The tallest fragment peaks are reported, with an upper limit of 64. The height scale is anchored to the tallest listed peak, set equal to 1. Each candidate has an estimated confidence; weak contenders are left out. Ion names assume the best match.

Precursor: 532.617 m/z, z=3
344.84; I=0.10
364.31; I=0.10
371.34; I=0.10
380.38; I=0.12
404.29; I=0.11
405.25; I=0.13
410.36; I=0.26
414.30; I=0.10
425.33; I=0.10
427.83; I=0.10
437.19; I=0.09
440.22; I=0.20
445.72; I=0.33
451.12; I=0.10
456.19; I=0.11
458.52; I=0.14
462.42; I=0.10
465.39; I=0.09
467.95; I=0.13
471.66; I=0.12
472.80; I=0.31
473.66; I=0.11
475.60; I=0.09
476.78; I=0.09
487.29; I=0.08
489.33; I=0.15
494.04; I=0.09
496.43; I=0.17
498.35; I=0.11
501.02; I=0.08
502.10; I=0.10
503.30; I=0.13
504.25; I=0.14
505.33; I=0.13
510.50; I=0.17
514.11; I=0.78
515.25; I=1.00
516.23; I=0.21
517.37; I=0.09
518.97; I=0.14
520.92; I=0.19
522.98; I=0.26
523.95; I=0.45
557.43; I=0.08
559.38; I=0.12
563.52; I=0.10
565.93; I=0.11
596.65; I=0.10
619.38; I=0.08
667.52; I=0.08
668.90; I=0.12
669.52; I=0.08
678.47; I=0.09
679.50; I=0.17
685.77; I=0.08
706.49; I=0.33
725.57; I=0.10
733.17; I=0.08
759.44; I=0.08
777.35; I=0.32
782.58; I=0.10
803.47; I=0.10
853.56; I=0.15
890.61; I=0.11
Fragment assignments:
410.36 y7^2
445.72 y8^2 or b8^2
496.43 y9^2
559.38 y5
668.90 b12^2
706.49 y6 or b6
725.57 b13^2
777.35 b7
890.61 y8 or b8
Sequence: LTENFTALM(ox)DAIIK
Conf.: 90%
Explained intensity: 18%
Cleavages seen: 5 of 13
Protein's organism: Clostridioides difficile
Precursor neutral mass: 1594.829 Da
Stretches of unproven order: L1-F5, T6-A7, L8-M9, D10-I12

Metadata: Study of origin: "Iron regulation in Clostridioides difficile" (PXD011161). Sample source (organism): Clostridioides difficile 050-P50-2011. Sample details: material: cells (cytoplasmic proteome); genotype: wild type; treatment: high iron; dose: 15 µM iron; time: exponential growth phase; medium: Clostridium difficile minimal medium (CDMM). Enzyme: trypsin. The measurements used LTQ Orbitrap Elite as the mass spectrometer and CID for fragmentation. The fragment scans are low resolution (about ±0.5 m/z).